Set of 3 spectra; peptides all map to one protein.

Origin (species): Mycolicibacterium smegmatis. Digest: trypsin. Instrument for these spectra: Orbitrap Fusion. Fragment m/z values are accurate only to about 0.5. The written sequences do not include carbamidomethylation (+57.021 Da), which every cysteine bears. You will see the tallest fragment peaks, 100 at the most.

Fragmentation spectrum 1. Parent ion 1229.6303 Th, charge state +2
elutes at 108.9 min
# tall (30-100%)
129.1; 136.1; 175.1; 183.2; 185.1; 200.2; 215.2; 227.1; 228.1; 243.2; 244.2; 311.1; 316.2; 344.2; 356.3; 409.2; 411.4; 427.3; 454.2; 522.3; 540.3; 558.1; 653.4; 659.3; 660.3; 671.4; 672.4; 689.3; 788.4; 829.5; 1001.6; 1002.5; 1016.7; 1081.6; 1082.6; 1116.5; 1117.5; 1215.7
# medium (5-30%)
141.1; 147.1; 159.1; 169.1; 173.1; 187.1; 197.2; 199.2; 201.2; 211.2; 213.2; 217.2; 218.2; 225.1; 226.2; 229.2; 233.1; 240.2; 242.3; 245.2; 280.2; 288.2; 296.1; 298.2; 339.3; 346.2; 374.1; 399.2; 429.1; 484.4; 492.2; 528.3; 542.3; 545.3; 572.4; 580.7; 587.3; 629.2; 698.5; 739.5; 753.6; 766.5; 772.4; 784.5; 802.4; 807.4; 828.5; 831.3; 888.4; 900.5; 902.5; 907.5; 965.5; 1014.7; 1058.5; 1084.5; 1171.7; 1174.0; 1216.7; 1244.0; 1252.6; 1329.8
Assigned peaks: {"y1": 175.1, "y3": 409.2, "y4": 572.4, "y5": 659.3, "y6": 772.4, "y7": 829.5, "y8": 900.5, "y9": 1001.6, "y10": 1116.5, "y11": 1215.7, "b2": 243.2, "b3": 356.3, "b6": 689.3, "b7": 802.4, "b2-H2O": 225.1, "b5-H2O": 540.3, "b6-H2O": 671.4, "b7-H2O": 784.5, "a2": 215.2, "imm Y": 136.1, "y5 isotope": 660.3, "y10 isotope": 1117.5, "y11 isotope": 1216.7}
Leading candidate: EIITTMLVNDLVDTAGISYAYR
How sure: 99%
Runners-up: none close

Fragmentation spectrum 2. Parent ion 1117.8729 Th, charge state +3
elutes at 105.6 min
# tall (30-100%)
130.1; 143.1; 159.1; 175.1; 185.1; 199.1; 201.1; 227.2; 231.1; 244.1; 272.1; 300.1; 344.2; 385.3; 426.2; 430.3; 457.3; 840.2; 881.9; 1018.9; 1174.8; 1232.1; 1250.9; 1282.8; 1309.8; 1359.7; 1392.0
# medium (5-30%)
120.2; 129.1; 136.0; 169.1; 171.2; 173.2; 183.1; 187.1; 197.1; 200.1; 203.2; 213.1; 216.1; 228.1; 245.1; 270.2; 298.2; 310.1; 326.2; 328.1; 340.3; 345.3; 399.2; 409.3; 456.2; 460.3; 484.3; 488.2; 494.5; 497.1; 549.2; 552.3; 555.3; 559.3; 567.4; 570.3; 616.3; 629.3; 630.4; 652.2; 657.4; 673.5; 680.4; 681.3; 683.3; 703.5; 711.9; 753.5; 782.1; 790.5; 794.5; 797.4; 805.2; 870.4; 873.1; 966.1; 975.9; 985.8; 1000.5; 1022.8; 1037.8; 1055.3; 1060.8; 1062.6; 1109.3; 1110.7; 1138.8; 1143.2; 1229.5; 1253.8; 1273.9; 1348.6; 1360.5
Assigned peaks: {"y1": 175.1, "y5": 567.4, "y6": 680.4, "y12 2+": 711.9, "y19 2+": 1060.8, "y21 2+": 1174.8, "y22 2+": 1232.1, "y23 2+": 1282.8, "y25 2+": 1392.0, "b2": 231.1, "b3": 344.2, "b4": 457.3, "b5": 570.3, "b6": 657.4, "b19 2+": 1022.8, "y5-H2O": 549.2, "b2-H2O": 213.1, "b3-H2O": 326.2, "b5-H2O": 552.3}
Leading candidate: TELLLSMTDEVGELVLADNRDQNDLM[+15.9949]GTSR
How sure: 99%
Runners-up: none close

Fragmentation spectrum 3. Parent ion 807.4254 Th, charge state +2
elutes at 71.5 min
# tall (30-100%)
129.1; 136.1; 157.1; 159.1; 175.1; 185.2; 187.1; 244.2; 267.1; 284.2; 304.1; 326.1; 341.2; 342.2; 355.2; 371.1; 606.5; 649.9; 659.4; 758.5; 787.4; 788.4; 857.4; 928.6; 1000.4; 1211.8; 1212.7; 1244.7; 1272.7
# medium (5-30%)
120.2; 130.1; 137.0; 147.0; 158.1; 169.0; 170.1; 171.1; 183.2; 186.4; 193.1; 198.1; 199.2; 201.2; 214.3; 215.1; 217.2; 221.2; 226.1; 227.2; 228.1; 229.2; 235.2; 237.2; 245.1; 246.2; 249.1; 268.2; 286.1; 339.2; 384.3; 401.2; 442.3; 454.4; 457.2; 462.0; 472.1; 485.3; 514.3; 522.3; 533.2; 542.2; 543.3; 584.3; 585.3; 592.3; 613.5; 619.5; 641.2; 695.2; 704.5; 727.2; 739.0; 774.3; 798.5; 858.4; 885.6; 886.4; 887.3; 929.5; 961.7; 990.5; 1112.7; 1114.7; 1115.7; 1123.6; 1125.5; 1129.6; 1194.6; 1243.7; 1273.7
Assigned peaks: {"y1": 175.1, "y4": 522.3, "y5": 659.4, "y6": 758.5, "y7": 857.4, "y8": 928.6, "y9": 1114.7, "y10": 1211.8, "y10 2+": 606.5, "y11 2+": 649.9, "b2": 187.1, "y1-H2O": 157.1, "b2-H2O": 169.0, "precursor-H2O 2+": 798.5, "imm F": 120.2, "imm W": 159.1, "y7 isotope": 858.4, "y8 isotope": 929.5, "y9 isotope": 1115.7, "y10 isotope": 1212.7}
Leading candidate: VSESPWAVVHFTVR
How sure: 99%
Runners-up: none close

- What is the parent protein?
  NAD-specific glutamate dehydrogenase (gdh, A0R1C2).